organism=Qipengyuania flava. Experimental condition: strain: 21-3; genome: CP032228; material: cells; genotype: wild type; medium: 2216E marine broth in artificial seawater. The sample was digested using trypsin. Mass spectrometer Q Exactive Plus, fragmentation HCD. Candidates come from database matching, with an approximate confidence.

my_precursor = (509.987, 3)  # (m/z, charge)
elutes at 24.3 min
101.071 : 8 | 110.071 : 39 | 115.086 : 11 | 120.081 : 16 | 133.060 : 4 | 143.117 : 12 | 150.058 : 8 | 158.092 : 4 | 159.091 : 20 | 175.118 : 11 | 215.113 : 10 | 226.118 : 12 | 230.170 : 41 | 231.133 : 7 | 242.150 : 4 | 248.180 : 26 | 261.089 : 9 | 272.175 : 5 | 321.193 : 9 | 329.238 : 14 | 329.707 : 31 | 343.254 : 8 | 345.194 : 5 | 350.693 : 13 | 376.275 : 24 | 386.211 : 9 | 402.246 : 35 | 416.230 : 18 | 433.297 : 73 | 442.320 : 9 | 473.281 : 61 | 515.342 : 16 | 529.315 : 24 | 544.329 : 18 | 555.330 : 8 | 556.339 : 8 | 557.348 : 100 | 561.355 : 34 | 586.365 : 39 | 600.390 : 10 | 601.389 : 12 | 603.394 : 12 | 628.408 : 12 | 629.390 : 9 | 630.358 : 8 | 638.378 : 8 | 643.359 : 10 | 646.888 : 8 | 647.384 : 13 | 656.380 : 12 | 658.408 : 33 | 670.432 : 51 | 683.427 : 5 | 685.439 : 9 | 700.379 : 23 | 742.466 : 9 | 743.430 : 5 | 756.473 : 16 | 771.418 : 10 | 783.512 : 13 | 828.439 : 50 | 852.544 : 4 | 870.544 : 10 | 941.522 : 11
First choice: [TMT6plex]-VIDIISPQGK[TMT6plex]
Conf.: confident, 99%
Runners-up: none in contention
Mods: a TMT 6/10/11-plex tag on the N-terminus and a TMT 6/10/11-plex tag on K10 | Elemental formula: C64[13C]8H124N14[15N]2O19 | Matched intensity: 40% | Bonds covered: 9 of 9 | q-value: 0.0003 | Protein's organism: Qipengyuania flava
Peaks accounted for:
101.071 : 8 [immonium Q] | 110.071 : 39 [?] | 115.086 : 11 [?] | 120.081 : 16 [?] | 133.060 : 4 [?] | 143.117 : 12 [?] | 150.058 : 8 [?] | 158.092 : 4 [?] | 159.091 : 20 [?] | 175.118 : 11 [?] | 215.113 : 10 [?] | 226.118 : 12 [?] | 230.170 : 41 [whole tag] | 231.133 : 7 [?] | 242.150 : 4 [?] | 248.180 : 26 [?] | 261.089 : 9 [?] | 272.175 : 5 [?] | 321.193 : 9 [y4-NH3(2+)] | 329.238 : 14 [b1] | 329.707 : 31 [y4(2+)] | 343.254 : 8 [?] | 345.194 : 5 [?] | 350.693 : 13 [?] | 376.275 : 24 [y1] | 386.211 : 9 [?] | 402.246 : 35 [?] | 416.230 : 18 [?] | 433.297 : 73 [y2] | 442.320 : 9 [b2] | 473.281 : 61 [?] | 515.342 : 16 [?] | 529.315 : 24 [?] | 544.329 : 18 [y3-NH3] | 555.330 : 8 [?] | 556.339 : 8 [?] | 557.348 : 100 [b3] | 561.355 : 34 [y3] | 586.365 : 39 [?] | 600.390 : 10 [?] | 601.389 : 12 [?] | 603.394 : 12 [?] | 628.408 : 12 [?] | 629.390 : 9 [?] | 630.358 : 8 [?] | 638.378 : 8 [?] | 643.359 : 10 [?] | 646.888 : 8 [?] | 647.384 : 13 [?] | 656.380 : 12 [?] | 658.408 : 33 [y4] | 670.432 : 51 [b4] | 683.427 : 5 [?] | 685.439 : 9 [?] | 700.379 : 23 [?] | 742.466 : 9 [?] | 743.430 : 5 [?] | 756.473 : 16 [?] | 771.418 : 10 [?] | 783.512 : 13 [b5] | 828.439 : 50 [?] | 852.544 : 4 [b6-H2O] | 870.544 : 10 [b6] | 941.522 : 11 [?]